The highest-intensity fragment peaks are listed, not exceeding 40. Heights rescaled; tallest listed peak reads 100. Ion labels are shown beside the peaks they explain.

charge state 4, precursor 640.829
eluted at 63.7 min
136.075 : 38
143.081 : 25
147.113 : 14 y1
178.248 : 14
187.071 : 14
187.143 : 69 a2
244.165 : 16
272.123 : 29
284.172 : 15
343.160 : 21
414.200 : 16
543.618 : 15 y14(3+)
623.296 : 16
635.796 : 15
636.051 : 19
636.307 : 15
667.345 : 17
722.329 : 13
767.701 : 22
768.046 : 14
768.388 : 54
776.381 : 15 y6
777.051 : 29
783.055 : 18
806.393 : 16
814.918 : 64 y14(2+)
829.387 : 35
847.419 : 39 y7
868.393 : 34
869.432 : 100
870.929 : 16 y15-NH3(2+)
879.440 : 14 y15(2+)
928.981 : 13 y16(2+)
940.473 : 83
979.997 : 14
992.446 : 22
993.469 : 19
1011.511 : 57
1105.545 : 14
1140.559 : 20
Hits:
1. TLQM(ox)LTVEPSKNNQIANEEKEK	90%
Modified residues: oxidation on M4
Formula: C107H182N30O40S
Theoretical neutral mass: 2559.2850 Da
Explained intensity: 24%
Backbone bonds with an ion: 6 of 21
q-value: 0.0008
Order not fixed by the main ion series: T1-T6, P9-I15, N17-E21

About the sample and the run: Recorded for this sample: organism: Saccharomyces cerevisiae. Protease for the digest: trypsin. The peptide ions were fragmented by HCD.